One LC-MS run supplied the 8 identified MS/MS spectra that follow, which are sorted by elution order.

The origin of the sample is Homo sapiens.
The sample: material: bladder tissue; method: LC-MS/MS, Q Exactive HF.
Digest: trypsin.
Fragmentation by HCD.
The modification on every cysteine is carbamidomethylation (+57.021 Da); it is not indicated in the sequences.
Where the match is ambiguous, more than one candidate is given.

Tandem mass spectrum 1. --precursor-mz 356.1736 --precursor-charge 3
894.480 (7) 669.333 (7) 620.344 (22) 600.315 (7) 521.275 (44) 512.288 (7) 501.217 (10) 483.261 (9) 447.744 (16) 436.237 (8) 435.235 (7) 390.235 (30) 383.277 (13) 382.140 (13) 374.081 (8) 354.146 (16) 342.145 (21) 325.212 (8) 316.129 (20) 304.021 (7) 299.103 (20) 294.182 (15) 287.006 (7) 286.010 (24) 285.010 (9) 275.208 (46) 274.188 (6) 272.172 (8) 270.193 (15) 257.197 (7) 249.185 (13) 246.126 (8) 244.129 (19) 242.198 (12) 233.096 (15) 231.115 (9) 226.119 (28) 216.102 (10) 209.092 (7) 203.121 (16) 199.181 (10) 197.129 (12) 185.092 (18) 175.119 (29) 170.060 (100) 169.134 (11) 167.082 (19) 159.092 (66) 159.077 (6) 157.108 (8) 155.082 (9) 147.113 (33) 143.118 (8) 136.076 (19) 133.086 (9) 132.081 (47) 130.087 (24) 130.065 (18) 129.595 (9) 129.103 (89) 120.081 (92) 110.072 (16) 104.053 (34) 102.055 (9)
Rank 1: WEMVMDKK (prob. 0.99)
Mass error: +0.2 ppm | Order taken from the database: W1-E2
Ion assignments: {"102.055": "Imm-E", "104.053": "Imm-M", "129.103": "y1-H2O", "129.595": "y2-NH3++", "130.087": "y1-NH3", "147.113": "y1", "159.092": "Imm-W", "257.197": "y2-H2O", "275.208": "y2", "316.129": "b2", "390.235": "y3", "521.275": "y4", "620.344": "y5"}

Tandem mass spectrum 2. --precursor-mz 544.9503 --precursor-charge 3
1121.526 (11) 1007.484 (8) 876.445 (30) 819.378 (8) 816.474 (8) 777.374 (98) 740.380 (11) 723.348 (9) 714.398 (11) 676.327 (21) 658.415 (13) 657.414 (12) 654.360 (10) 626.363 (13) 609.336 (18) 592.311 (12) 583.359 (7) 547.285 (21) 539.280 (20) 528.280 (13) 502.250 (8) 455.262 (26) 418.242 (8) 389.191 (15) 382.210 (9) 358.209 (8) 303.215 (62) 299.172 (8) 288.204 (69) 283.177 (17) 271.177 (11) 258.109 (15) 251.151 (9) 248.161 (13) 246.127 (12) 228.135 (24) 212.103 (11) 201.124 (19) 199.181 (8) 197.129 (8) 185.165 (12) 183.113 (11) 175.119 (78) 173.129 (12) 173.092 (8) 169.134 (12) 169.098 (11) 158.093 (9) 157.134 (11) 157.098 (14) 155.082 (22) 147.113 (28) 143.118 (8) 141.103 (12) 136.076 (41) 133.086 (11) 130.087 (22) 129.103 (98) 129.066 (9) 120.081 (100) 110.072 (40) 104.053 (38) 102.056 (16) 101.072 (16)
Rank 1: (carb)-KGVAINMVTEEDKR (prob. 0.99)
Mass error: -0.6 ppm | Order taken from the database: K1-I5
Ion assignments: {"102.056": "Imm-E", "104.053": "Imm-M", "158.093": "y1-NH3", "175.119": "y1", "212.103": "b2-NH3", "228.135": "GVA internal", "299.172": "AIN internal", "303.215": "y2", "382.210": "b4-NH3", "389.191": "y6++", "418.242": "y3", "539.280": "p-NH3+++", "547.285": "y4", "609.336": "b6-NH3", "626.363": "b6", "676.327": "y5", "740.380": "b7-NH3", "777.374": "y6", "876.445": "y7", "1007.484": "y8", "1121.526": "y9"}

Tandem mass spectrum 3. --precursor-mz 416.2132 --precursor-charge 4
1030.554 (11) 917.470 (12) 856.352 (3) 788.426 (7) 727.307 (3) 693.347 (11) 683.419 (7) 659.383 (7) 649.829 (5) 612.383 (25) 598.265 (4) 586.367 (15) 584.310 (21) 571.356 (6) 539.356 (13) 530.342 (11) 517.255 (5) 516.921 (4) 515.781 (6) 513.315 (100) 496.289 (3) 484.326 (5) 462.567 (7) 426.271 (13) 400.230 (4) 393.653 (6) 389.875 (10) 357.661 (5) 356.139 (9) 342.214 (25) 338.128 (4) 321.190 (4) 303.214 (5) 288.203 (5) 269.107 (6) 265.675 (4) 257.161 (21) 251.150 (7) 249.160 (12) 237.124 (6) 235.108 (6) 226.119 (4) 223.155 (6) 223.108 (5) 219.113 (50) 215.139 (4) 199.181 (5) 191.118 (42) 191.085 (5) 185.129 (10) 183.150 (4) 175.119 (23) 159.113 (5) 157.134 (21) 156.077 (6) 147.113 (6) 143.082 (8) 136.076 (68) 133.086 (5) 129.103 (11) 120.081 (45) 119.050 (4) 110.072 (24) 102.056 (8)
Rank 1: LYSMHLEEEINKR (prob. 0.99)
Mass error: -0.4 ppm | Order taken from the database: I10-N11
Ion assignments: {"102.056": "Imm-E", "110.072": "Imm-H", "136.076": "Imm-Y", "175.119": "y1", "223.155": "HL-CO internal", "249.160": "a2", "251.150": "HL internal", "257.161": "y4-NH3++", "265.675": "y4++", "269.107": "MH internal", "303.214": "y2", "321.190": "y5-H2O++", "338.128": "SMH-H2O internal", "356.139": "SMH internal", "389.875": "y9+++", "400.230": "y3-NH3", "462.567": "y11+++", "513.315": "y4-NH3", "515.781": "y8++", "516.921": "y12+++", "517.255": "y12+++ isotope", "530.342": "y4", "584.310": "y9++", "649.829": "y10++", "659.383": "y5", "693.347": "y11++", "788.426": "y6", "917.470": "y7", "1030.554": "y8"}

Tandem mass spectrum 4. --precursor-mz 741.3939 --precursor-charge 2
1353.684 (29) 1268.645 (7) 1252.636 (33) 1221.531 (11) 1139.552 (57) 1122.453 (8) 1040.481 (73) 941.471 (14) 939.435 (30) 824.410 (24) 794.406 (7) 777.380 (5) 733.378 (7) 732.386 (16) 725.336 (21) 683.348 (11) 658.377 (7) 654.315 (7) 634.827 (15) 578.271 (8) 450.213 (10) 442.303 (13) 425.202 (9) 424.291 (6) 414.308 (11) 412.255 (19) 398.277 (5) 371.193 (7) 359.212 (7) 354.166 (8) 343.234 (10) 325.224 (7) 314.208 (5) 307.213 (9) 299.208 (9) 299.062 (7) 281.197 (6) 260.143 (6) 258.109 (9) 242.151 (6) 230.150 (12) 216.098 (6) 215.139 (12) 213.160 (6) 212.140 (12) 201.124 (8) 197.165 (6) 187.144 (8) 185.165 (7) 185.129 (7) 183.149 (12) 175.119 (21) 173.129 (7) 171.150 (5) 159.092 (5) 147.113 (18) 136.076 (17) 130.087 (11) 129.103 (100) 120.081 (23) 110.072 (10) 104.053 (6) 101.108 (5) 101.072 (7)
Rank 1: KTIVTDVFQGSMR (prob. 0.99)
Mass error: +1.7 ppm | Order taken from the database: G10-M12
Ion assignments: {"101.072": "Imm-Q", "101.108": "a1", "104.053": "Imm-M", "120.081": "Imm-F", "173.129": "VT-CO internal", "175.119": "y1", "185.165": "IV-CO internal", "187.144": "TI-CO internal", "201.124": "VT internal", "212.140": "b2-H2O", "213.160": "IV internal", "215.139": "TI internal", "230.150": "b2", "314.208": "TIV internal", "325.224": "b3-H2O", "343.234": "b3", "354.166": "y6-H2O++", "414.308": "a4", "424.291": "b4-H2O", "442.303": "b4", "450.213": "y4", "578.271": "y5", "658.377": "b6", "725.336": "y6", "732.386": "p-H2O++", "824.410": "y7", "939.435": "y8", "1040.481": "y9", "1139.552": "y10", "1252.636": "y11", "1353.684": "y12"}

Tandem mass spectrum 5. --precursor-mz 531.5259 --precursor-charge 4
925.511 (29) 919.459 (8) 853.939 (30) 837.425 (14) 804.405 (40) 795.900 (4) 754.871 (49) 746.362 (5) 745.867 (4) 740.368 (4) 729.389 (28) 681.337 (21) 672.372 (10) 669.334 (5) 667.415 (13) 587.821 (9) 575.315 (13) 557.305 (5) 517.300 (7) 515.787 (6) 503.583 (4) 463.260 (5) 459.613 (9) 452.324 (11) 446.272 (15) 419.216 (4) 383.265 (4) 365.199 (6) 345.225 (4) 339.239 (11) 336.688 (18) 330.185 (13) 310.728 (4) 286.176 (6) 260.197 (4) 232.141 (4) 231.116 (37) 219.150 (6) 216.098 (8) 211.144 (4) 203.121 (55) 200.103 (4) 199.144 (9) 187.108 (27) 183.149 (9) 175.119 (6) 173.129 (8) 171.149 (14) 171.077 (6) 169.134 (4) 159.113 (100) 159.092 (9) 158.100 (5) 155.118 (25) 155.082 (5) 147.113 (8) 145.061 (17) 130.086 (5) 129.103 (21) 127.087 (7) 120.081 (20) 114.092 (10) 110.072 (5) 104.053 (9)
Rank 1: SVVMVVFSEDKNRDEQLK (prob. 0.99)
Mass error: +0.8 ppm | Order taken from the database: S1-V2, S8-D10, K11-D14, E15-Q16
Ion assignments: {"104.053": "Imm-M", "120.081": "Imm-F", "129.103": "y1-H2O", "130.086": "y1-NH3", "147.113": "y1", "159.113": "a2", "171.149": "VV-CO internal", "187.108": "b2", "199.144": "VV internal", "203.121": "VM-CO internal", "231.116": "VM internal", "260.197": "y2", "286.176": "b3", "330.185": "VVM internal", "503.583": "y12+++", "515.787": "y8++", "517.300": "y4", "681.337": "y11++", "745.867": "y12-H2O++", "746.362": "y12-NH3++", "754.871": "y12++", "804.405": "y13++", "853.939": "y14++", "919.459": "y15++"}

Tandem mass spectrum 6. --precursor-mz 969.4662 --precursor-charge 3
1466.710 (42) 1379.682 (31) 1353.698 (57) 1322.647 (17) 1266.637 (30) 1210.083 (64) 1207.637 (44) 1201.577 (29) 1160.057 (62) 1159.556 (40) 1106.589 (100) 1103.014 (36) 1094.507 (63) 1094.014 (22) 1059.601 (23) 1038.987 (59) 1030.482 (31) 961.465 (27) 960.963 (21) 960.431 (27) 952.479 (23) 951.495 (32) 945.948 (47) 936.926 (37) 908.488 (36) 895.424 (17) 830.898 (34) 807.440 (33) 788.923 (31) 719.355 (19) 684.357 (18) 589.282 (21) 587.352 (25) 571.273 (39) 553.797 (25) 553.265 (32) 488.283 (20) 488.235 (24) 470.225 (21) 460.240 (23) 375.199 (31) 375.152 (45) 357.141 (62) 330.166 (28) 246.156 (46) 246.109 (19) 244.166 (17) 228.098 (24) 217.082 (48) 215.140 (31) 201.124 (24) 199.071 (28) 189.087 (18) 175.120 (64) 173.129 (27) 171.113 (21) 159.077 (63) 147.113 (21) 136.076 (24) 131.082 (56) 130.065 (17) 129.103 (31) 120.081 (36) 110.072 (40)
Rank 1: SASELTLQWTEGHSGDTPTTGYVIEAR (prob. 0.99)
Mass error: +1.3 ppm | Order taken from the database: S1-A2, G12-H13, G15-D16, P18-T19, G21-Y22
Ion assignments: {"110.072": "Imm-H", "131.082": "a2", "136.076": "Imm-Y", "159.077": "b2", "175.120": "y1", "189.087": "SE-CO internal", "199.071": "SE-H2O internal", "215.140": "LT internal", "217.082": "SE internal", "228.098": "b3-H2O", "246.109": "b3", "246.156": "y2", "330.166": "SEL internal", "357.141": "b4-H2O", "375.152": "b4", "375.199": "y3", "460.240": "a5", "470.225": "b5-H2O", "488.235": "b5", "488.283": "y4", "553.797": "y10++", "571.273": "b6-H2O", "587.352": "y5", "589.282": "b6", "684.357": "b7-H2O", "807.440": "y7", "830.898": "y16++", "895.424": "y17++", "908.488": "y8", "945.948": "y18++", "1030.482": "y19-NH3++", "1038.987": "y19++", "1094.014": "y20-H2O++", "1094.507": "y20-NH3++", "1103.014": "y20++", "1106.589": "y10", "1159.556": "y21++", "1160.057": "y21++ isotope", "1201.577": "y22-NH3++", "1207.637": "y11", "1210.083": "y22++", "1379.682": "y13", "1466.710": "y14"}

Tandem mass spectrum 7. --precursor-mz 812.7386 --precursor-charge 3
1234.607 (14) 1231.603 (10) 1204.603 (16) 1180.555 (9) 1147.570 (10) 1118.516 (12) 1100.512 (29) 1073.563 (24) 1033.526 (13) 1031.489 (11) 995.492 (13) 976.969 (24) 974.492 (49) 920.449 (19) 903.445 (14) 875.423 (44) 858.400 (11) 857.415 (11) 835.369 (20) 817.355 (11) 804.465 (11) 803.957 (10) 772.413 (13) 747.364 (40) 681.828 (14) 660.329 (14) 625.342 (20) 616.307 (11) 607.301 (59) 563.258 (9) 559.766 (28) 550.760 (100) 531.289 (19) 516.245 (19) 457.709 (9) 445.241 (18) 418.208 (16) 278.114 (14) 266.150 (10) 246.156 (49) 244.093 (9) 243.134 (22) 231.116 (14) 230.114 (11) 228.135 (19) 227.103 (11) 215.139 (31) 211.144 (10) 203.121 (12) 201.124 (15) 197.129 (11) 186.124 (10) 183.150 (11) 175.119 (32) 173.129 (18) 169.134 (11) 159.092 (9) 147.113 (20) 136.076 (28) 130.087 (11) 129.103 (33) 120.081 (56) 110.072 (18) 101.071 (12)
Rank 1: (ac)-NGNHVANSPVSIMVVQSEIGDAR (prob. 0.90)
Mass error: +3.1 ppm | Order taken from the database: N1-I12, G20-D21
Ion assignments: {"101.071": "Imm-Q", "110.072": "Imm-H", "175.119": "y1", "244.093": "GDA internal", "246.156": "y2", "266.150": "y5++", "418.208": "y4", "531.289": "y5", "660.329": "y6", "747.364": "y7", "857.415": "y8-H2O", "858.400": "y8-NH3", "875.423": "y8", "974.492": "y9", "1073.563": "y10", "1204.603": "y11"}

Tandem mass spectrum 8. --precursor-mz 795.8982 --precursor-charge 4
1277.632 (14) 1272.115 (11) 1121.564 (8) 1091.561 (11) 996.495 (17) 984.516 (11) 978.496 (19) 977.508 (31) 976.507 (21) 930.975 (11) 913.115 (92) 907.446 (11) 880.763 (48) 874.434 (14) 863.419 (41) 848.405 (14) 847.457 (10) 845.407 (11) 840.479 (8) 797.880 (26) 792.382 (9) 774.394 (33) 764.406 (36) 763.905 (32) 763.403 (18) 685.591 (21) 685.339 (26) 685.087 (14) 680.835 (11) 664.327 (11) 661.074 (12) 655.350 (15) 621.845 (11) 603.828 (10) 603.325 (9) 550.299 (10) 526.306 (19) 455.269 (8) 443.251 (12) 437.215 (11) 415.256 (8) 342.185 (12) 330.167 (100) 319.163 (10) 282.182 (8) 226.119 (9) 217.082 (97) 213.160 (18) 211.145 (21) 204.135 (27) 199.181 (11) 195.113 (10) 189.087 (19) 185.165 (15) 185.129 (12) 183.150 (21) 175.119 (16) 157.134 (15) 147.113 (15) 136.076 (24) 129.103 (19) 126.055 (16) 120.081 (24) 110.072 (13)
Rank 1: SELLPPPQMEESELHEVLHHTLTNVDGK selected as M+1 (prob. 0.90)
Order taken from the database: S1-E2, P7-L18, T21-V25
Ion assignments: {"110.072": "Imm-H", "129.103": "y1-H2O", "147.113": "y1", "189.087": "a2", "204.135": "y2", "217.082": "b2", "319.163": "y3", "330.167": "b3", "415.256": "a4", "443.251": "b4", "847.457": "y8", "848.405": "y22+++", "880.763": "y23+++", "913.115": "y24+++", "984.516": "y9", "1121.564": "y10", "1272.115": "y22++"}